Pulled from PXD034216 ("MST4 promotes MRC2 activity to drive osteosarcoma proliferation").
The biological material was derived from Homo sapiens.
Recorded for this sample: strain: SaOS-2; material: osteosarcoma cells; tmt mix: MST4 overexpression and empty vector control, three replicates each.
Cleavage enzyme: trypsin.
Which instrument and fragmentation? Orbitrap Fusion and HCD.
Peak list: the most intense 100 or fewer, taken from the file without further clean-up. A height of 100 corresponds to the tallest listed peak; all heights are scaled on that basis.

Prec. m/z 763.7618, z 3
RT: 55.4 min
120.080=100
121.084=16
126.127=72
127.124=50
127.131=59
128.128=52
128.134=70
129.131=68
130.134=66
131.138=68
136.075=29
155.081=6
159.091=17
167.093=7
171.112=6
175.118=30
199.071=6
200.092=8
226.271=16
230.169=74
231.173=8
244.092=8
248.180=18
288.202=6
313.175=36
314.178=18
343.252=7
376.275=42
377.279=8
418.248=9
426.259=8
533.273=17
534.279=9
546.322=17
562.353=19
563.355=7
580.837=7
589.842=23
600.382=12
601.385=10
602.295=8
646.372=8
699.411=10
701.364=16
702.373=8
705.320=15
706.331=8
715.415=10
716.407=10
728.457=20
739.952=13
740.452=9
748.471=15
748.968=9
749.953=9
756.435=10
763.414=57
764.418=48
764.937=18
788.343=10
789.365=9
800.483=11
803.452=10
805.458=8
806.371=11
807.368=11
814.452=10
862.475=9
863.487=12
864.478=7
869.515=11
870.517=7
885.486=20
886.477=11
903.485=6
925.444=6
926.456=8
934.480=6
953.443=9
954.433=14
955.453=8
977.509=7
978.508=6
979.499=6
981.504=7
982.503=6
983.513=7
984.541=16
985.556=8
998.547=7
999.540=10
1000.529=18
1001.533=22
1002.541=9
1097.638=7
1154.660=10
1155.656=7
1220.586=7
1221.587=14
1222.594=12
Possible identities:
1) [TMT6plex]-NEEVLAVLGHELGHWK[TMT6plex], firm
Modified residues: a TMT 6/10/11-plex tag on the N-terminus and a TMT 6/10/11-plex tag on K16 | Formula: C99[13C]8H167N25[15N]2O28 | Theoretical neutral mass: 2288.2683 Da | Matched intensity: 46% | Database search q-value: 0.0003 | Precursor neutral mass: 2288.264 Da | Order not fixed by the main ion series: N1-E3
Fragment annotation: tag reporter = 126.127; tag reporter = 127.124; tag reporter = 127.131; tag reporter = 128.128; tag reporter = 128.134; tag reporter = 129.131; tag reporter = 130.134; tag reporter = 131.138; immonium W = 159.091; intact tag = 230.169; intact tag M+1 = 231.173; y1 = 376.275; y1 M+1 = 377.279; y2 = 562.353; y2 M+1 = 563.355; b3 = 602.295; b10^2 = 646.372; y3 = 699.411; b4 = 701.364; b4 M+1 = 702.373; y4 = 756.435; b5 = 814.452; b14^2 = 864.478; y5 = 869.515; y5 M+1 = 870.517; b6 = 885.486; b7 = 984.541; y6 = 998.547; b8 = 1097.638; b9 = 1154.660; b9 M+1 = 1155.656